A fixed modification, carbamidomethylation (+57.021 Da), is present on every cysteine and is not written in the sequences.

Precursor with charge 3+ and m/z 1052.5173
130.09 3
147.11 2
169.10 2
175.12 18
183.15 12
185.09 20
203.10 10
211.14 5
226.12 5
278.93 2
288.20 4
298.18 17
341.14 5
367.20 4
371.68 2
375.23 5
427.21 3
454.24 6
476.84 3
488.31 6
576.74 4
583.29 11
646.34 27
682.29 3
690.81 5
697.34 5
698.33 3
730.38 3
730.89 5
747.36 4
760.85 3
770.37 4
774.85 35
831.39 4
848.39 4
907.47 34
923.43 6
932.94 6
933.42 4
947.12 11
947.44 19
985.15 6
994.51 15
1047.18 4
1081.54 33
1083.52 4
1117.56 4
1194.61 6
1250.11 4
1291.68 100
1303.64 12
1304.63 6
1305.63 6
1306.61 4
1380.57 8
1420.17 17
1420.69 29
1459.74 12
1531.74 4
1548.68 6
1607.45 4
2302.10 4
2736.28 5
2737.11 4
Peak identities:
y1 175.12
y3 427.21
y5 583.29
y6 697.34
y8 907.47
y8^2 454.24
y9 994.51
y10 1081.54
y11 1194.61
y12 1291.68
y12^2 646.34
y14 1459.74
y14^2 730.38
b16^2 932.94
internal PA 169.10
internal LP-CO 183.15
internal SP 185.09
internal TT 203.10
internal LP 211.14
internal PQ 226.12
internal PLS 298.18
internal PQD 341.14
y14^2+i 730.89
Rank 1: FVLYRTTLPQDCSN(+0.98)PAPLSSPLNGVHDR
Probability: 0.50
Alternative assignments: FVLYRTTLPQ(+0.98)DCSNPAPLSSPLNGVHDR [0.35]
These differ only in where the modification sits.
Protein: Beta-galactosidase (GLB1, P16278); Taxon: Homo sapiens

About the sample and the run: The sample originates from Homo sapiens. These are HCD spectra.